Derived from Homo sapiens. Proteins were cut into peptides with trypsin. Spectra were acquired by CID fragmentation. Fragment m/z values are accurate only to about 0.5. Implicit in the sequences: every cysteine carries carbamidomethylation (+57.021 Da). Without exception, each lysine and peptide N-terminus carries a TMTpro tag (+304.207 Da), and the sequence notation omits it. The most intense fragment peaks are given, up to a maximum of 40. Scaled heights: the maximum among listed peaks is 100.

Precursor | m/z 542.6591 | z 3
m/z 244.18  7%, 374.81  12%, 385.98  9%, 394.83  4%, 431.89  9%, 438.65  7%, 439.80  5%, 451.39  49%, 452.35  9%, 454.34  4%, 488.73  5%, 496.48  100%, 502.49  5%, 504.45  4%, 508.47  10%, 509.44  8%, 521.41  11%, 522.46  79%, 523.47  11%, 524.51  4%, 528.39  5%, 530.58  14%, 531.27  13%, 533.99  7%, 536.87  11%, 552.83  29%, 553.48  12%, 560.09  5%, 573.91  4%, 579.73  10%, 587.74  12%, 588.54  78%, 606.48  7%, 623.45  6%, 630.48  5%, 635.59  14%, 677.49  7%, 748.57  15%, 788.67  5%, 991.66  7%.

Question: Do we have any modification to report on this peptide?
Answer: None.

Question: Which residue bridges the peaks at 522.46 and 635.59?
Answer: Subtraction gives 113.13, which matches the residue mass of leucine or isoleucine (L/I) (113.08).

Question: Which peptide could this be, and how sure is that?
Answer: MVAAANEIAK, 99%

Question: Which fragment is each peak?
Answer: 374.81 b5 2+; 431.89 b6 2+; 451.39 y1; 452.35 y1 iso1; 496.48 b7 2+; 504.45 y2-H2O; 522.46 y2; 523.47 y2 iso1; 536.87 precursor-H2O 3+; 552.83 b8 2+; 588.54 b9 2+; 606.48 b3; 635.59 y3; 677.49 b4; 748.57 b5; 991.66 b7

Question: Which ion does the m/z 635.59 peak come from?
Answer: The signal at m/z 635.59 corresponds to y3, namely the last 3 residues (IAK), charge 1+.

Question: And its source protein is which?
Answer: MAP7 domain-containing protein 3 (MAP7D3, Q8IWC1), residues 23 to 32.

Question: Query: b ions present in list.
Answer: b3, b4, b5, b6, b7, b8 and b9.

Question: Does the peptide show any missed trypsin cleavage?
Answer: None present.